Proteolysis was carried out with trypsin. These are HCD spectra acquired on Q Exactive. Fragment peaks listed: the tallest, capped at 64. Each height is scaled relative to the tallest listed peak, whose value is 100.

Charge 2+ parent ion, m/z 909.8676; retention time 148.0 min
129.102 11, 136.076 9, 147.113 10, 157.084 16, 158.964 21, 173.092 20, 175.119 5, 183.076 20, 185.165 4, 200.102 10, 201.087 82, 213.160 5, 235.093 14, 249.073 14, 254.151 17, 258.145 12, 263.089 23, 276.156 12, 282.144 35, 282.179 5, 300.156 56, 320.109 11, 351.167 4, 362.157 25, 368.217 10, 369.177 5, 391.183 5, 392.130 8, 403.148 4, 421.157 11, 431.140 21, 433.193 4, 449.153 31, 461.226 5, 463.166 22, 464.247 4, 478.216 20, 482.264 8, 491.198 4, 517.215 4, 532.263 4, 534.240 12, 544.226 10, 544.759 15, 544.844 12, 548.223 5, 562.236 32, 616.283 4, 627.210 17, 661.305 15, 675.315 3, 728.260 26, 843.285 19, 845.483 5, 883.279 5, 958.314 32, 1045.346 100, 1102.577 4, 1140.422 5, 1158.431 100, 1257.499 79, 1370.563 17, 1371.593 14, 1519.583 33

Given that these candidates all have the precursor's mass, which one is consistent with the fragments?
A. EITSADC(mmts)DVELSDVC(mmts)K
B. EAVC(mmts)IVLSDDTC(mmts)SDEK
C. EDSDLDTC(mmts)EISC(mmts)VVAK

Option B: EAVC(mmts)IVLSDDTC(mmts)SDEK. Matched b and y ions stand at 1 for A, 17 for B and 1 for C.

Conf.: 0.99
Fragment annotation: 1158.431 y(10) | 1045.346 y(9) | 201.087 b(2) | 1257.499 y(11) | 300.156 b(3) | 282.144 b(3)-H2O | 1519.583 y(13) | 958.314 y(8) | 562.236 b(5) | 449.153 b(4) | 728.260 y(6) | 362.157 int. VC(mmts)I | 263.089 int. C(mmts)I | 431.140 b(4)-H2O | 173.092 a(2) | 183.076 b(2)-H2O | 478.216 y(4) | 843.285 y(7) | 627.210 y(5) | 661.305 b(6) | 249.073 int. VC(mmts) | 235.093 int. C(mmts)I-CO | 276.156 y(2) | 258.145 y(2)-H2O | 534.240 a(5) | 421.157 a(4) | 129.102 y(1)-H2O | 320.109 int. AVC(mmts) | 147.113 y(1) | 544.226 b(5)-H2O | 213.160 int. IV | 391.183 y(3) | 1140.422 y(10)-H2O | 461.226 int. VC(mmts)IV | 433.193 int. AVC(mmts)I | 185.165 int. IV-CO